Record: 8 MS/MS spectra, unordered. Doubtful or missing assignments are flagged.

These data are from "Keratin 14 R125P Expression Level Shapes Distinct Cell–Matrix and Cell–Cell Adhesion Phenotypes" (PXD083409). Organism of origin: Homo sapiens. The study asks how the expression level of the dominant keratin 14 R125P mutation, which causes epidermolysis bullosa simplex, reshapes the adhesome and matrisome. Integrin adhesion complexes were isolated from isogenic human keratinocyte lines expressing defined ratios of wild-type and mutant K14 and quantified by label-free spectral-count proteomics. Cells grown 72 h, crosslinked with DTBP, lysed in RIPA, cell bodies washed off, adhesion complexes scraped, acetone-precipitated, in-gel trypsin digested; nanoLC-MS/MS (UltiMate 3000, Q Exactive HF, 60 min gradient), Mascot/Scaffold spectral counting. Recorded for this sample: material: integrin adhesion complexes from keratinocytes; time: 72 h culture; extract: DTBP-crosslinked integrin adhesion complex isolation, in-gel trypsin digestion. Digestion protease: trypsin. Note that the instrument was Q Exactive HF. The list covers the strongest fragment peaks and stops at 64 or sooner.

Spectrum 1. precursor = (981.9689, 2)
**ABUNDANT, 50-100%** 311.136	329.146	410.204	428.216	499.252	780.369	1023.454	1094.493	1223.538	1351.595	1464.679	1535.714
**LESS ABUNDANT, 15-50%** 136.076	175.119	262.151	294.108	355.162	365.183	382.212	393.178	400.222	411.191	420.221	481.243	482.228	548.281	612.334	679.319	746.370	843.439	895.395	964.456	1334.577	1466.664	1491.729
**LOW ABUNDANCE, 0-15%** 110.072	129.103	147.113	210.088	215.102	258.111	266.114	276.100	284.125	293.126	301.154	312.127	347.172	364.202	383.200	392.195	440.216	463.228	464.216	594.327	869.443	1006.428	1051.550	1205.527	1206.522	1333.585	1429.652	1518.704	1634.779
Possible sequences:
1. (ac)-QGTVALQEAQDTMQGTSR (confidence 80%)
Observed mass: 1961.923 Da
Fragment assignments:
175.119	y1
210.088	b2-H2O
258.111	internal QE
262.151	y2
301.154	a3
311.136	b3-H2O
329.146	b3
400.222	a4
410.204	b4-H2O
411.191	b4-NH3
420.221	y4
428.216	b4
481.243	b5-H2O
482.228	b5-NH3
499.252	b5
548.281	y5
594.327	b6-H2O
612.334	b6
679.319	y6
780.369	y7
869.443	b8
895.395	y8
1006.428	y9-NH3
1023.454	y9
1094.493	y10
1205.527	y11-H2O
1206.522	y11-H2O M+1
1223.538	y11
1333.585	y12-H2O
1334.577	y12-NH3
1351.595	y12
1464.679	y13
1535.714	y14
1634.779	y15

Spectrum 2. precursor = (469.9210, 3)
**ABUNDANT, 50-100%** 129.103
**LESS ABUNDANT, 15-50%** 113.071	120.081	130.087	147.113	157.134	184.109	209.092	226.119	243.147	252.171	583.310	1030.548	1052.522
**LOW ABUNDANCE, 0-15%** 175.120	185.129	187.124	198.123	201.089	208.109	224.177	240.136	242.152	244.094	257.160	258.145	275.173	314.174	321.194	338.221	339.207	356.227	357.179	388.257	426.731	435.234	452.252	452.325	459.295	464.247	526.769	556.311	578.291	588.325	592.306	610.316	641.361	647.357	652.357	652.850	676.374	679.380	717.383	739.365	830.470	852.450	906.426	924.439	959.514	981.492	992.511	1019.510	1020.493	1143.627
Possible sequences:
1. NKLAELEEALQK with a sodium ion in place of a proton (+21.982 Da); the site is not settled (confidence 90%)
Species: Homo sapiens; Observed mass: 1406.741 Da
Fragment assignments:
113.071	b2-H2O(2+)
129.103	y1-H2O
130.087	y1-NH3
147.113	y1
157.134	internal LA-CO
185.129	internal LA
201.089	internal AE
226.119	b2-NH3
242.152	internal LQ
243.147	b2
257.160	y2-H2O
258.145	y2-NH3
275.173	y2
314.174	internal LAE
338.221	b3-H2O
339.207	b3-NH3
356.227	b3
388.257	y3
426.731	y7(2+)
459.295	y4
464.247	precursor-NH3(3+)
526.769	y9(2+)
556.311	b5
583.310	y10(2+)
592.306	y5-H2O
610.316	y5
647.357	y11(2+)
739.365	y6
852.450	y7
981.492	y8
992.511	a9
1020.493	b9
1052.522	y9

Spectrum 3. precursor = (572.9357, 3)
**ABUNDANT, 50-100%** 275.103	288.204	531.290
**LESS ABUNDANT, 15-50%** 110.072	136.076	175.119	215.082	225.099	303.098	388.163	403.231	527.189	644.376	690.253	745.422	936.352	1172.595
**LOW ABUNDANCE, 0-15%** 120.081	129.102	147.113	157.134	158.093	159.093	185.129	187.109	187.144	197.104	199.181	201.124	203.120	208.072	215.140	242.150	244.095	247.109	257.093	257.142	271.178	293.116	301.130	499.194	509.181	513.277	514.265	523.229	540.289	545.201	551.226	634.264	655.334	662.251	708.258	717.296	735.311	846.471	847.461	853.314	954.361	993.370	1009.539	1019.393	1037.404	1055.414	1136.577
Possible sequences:
1. (ac)-DYSHYYTTIQDLR (confidence 90%)
Calculated mass: 1715.7791 Da; Matched intensity: 69%; Cleavages seen: 10 of 12; Species: Homo sapiens; Observed mass: 1715.785 Da; Residues the ladder does not order: D1-S3
Fragment assignments:
110.072	immonium H
136.076	immonium Y
158.093	y1-NH3
175.119	y1
187.144	internal TI-CO
197.104	internal SH-CO
215.140	internal TI
225.099	internal SH
242.150	internal IQ
244.095	internal QD
257.142	y4-H2O(2+)
271.178	y2-NH3
288.204	y2
293.116	a2
301.130	internal HY
303.098	b2-H2O
388.163	internal YSH
403.231	y3
513.277	y4-H2O
514.265	y4-NH3
527.189	b4-H2O
531.290	y4
545.201	b4
551.226	internal YSHY
644.376	y5
655.334	y10(2+)
690.253	b5-H2O
708.258	b5
745.422	y6
846.471	y7
853.314	b6-H2O
954.361	b7-H2O
1009.539	y8
1055.414	b8-H2O
1172.595	y9

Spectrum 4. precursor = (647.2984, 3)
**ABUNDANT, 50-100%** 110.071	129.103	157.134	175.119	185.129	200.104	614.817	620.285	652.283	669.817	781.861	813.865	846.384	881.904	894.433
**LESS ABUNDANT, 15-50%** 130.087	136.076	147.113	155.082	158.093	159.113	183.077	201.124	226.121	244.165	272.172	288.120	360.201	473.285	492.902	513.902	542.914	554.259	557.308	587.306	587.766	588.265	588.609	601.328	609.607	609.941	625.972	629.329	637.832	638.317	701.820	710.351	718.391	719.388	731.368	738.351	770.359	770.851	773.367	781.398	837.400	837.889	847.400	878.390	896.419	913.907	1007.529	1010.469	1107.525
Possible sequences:
1. LAESHVESASNM(ox)EQLTR with a sodium ion in place of a proton (+21.982 Da); the site is not settled (confidence 85%)
2. LAESH(ox)VESASNMEQLTR + a sodium ion in place of a proton (+21.982 Da) (site open) (confidence 5%)
Localization is not certain.
Species: Homo sapiens; Observed mass: 1938.873 Da
Fragment assignments, taking the likeliest candidate:
110.071	immonium H
157.134	a2
158.093	y1-NH3
175.119	y1
185.129	b2
288.120	internal AES
542.914	y14(3+)
554.259	b11-H2O(2+)
587.766	y10(2+)
609.607	y16(3+)
609.941	y16(3+) M+1
620.285	y11-CH4SO(2+)
625.972	precursor-CH4SO(3+)
652.283	y11(2+)
669.817	y12-CH4SO(2+)
701.820	y12(2+)
738.351	y13-CH4SO(2+)
770.359	y13(2+)
813.865	y14(2+)
846.384	y15-CH4SO(2+)
878.390	y15(2+)
881.904	y16-CH4SO(2+)
913.907	y16(2+)
1107.525	b11-H2O

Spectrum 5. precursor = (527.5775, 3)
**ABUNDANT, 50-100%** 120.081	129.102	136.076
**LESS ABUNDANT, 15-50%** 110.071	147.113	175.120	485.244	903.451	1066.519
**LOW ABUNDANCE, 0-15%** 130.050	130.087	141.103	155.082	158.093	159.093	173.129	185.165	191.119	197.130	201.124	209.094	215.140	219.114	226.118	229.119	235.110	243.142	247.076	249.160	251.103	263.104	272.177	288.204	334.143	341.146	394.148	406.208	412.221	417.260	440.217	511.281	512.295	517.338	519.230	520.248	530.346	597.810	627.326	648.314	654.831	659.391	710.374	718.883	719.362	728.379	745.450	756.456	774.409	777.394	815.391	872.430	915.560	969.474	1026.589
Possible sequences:
1. MDFAFPGSTN(deam)SLHR (confidence 98%)
Calculated mass: 1579.7089 Da; Matched intensity: 33%; Cleavages seen: 9 of 13; Species: Homo sapiens; Observed mass: 1579.711 Da; Residues the ladder does not order: M1-D2, A4-F5, S11-H13
Fragment assignments:
110.071	immonium H
120.081	immonium F
158.093	y1-NH3
175.120	y1
247.076	b2
334.143	internal DFA
394.148	b3
485.244	y9(2+)
512.295	y4
627.326	y5
710.374	y6-H2O
728.379	y6
815.391	y7
872.430	y8
969.474	y9

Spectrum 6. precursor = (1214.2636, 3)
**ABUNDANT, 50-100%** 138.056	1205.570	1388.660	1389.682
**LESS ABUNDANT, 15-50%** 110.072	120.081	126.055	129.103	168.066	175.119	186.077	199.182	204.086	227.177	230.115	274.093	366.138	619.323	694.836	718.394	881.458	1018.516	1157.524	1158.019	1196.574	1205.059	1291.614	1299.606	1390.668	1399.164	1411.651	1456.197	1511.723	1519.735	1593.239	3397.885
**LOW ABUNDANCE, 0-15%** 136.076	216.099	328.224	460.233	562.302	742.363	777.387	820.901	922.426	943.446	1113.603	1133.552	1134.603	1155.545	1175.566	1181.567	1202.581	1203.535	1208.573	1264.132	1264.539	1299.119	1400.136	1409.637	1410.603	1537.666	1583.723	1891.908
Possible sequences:
1. LITQM(ox)QLSLAESEASLGNTNIPASDHYVGPNGFK with a sodium ion in place of a proton (+21.982 Da); the site is not settled (confidence 40%)
Observed mass: 3639.769 Da
Fragment assignments:
110.072	immonium H
120.081	immonium F
129.103	y1-H2O
136.076	immonium Y
199.182	a2
216.099	internal NT
227.177	b2
230.115	internal TQ
328.224	b3
562.302	y5
619.323	y6
694.836	y13(2+)
718.394	y7
881.458	y8
1018.516	y9
1133.552	y10
1155.545	y22(2+)
1202.581	y11-H2O
1203.535	y11-NH3
1208.573	precursor-NH3(3+)
1291.614	y12
1299.119	y25(2+)
1388.660	y13
1390.668	y27-NH3(2+)
1399.164	y27(2+)
1511.723	b28(2+)
1519.735	y29(2+)
1593.239	y30(2+)

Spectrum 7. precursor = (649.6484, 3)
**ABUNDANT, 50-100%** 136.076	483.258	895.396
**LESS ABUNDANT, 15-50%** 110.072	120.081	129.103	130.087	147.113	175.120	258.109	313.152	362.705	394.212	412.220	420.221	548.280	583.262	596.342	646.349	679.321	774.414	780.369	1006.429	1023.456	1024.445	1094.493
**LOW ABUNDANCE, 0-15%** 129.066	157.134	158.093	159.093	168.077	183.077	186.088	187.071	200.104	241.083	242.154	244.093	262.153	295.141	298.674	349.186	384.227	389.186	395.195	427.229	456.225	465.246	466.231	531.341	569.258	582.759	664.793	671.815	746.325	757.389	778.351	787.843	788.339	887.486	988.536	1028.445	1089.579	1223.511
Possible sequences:
1. (+26)-QGTVALQEAQDTMQGTSR (confidence 55%)
Observed mass: 1945.923 Da
Fragment assignments:
158.093	y1-NH3
175.120	y1
186.088	internal QG
200.104	internal AQ
244.093	internal QD
258.109	internal QE
262.153	y2
295.141	b3-H2O
313.152	b3
384.227	a4
394.212	b4-H2O
395.195	b4-NH3
412.220	b4
420.221	y4
465.246	b5-H2O
466.231	b5-NH3
483.258	b5
548.280	y5
596.342	b6
679.321	y6
780.369	y7
895.396	y8
1006.429	y9-NH3
1023.456	y9
1094.493	y10

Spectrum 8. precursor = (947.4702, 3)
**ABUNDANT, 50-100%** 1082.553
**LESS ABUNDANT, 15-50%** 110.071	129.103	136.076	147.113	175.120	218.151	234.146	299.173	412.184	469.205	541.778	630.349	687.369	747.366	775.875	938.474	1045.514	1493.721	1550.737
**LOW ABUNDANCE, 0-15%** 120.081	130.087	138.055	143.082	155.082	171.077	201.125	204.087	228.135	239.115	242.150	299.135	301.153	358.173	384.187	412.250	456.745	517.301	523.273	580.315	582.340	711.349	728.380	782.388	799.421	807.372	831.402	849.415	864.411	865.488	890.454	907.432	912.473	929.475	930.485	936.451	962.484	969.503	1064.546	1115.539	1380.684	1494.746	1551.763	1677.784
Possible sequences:
1. QGLLQGMAYTVQGP(ox)P(ox)GQP(ox)GPQGP(ox)P(ox)GISK (confidence 75%)
Observed mass: 2839.389 Da
Fragment assignments:
129.103	y1-H2O
130.087	y1-NH3
136.076	immonium Y
143.082	internal GP(ox)-CO
147.113	y1
155.082	internal GP
171.077	internal GP(ox)
201.125	internal TV
228.135	internal VQ
234.146	y2
242.150	internal LQ
299.135	internal QGP(ox)
299.173	b3
412.184	internal QGP(ox)P(ox)
412.250	b4
456.745	y9(2+)
469.205	internal P(ox)GQP(ox)G
517.301	y5
541.778	y11(2+)
580.315	b6-NH3
630.349	y6
687.369	y7
711.349	b7-NH3
728.380	b7
747.366	y15(2+)
775.875	y16(2+)
782.388	b8-NH3
799.421	b8
831.402	y17-NH3(2+)
912.473	y9
962.484	b9
969.503	y10
1045.514	b10-H2O
1064.546	y11-H2O
1082.553	y11
1380.684	y14
1493.721	y15
1550.737	y16